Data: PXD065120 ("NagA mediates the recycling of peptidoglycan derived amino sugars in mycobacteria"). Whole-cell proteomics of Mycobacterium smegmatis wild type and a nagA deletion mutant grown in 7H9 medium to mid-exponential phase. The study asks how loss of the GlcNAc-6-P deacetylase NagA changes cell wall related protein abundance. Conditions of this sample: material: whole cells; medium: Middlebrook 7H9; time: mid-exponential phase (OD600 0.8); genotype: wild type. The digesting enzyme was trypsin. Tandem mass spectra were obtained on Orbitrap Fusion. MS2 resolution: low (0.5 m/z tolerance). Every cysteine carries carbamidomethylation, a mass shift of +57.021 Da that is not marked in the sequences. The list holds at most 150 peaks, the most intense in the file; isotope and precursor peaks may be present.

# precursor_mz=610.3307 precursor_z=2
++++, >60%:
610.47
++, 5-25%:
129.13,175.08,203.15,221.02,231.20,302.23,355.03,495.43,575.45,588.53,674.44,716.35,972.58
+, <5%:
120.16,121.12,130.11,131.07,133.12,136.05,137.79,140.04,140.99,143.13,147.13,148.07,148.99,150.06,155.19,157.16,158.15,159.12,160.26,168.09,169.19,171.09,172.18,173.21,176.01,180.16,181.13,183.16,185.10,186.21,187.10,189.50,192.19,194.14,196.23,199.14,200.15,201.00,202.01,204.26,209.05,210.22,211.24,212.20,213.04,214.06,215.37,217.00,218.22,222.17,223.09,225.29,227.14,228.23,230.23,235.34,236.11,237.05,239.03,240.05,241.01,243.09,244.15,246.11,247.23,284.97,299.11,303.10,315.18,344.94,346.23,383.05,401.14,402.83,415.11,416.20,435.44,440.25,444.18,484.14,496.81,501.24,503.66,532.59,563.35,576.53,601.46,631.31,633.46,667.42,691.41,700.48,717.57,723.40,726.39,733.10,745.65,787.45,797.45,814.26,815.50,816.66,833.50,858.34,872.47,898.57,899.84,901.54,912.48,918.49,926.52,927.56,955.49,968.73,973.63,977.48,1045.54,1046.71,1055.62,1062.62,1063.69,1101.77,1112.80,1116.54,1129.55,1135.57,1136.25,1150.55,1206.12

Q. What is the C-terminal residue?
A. Arginine (R)

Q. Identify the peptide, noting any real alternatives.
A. {"TEANIVNFRR": "very strong"}

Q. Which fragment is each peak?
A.
- 175.08: y1
- 691.41: y5
- 346.23: y5++
- 402.83: y6++
- 918.49: y7
- 495.43: y8++
- 231.20: b2
- 302.23: b3
- 416.20: b4
- 1045.54: b9
- 157.16: y1-H2O
- 787.45: y6-NH3
- 901.54: y7-NH3
- 972.58: y8-NH3
- 213.04: b2-H2O
- 872.47: b8-NH3
- 203.15: a2
- 501.24: a5
- 601.46: precursor-H2O++
- 120.16: F immonium
- 973.63: y8-NH3 isotope
- 1046.71: b9 isotope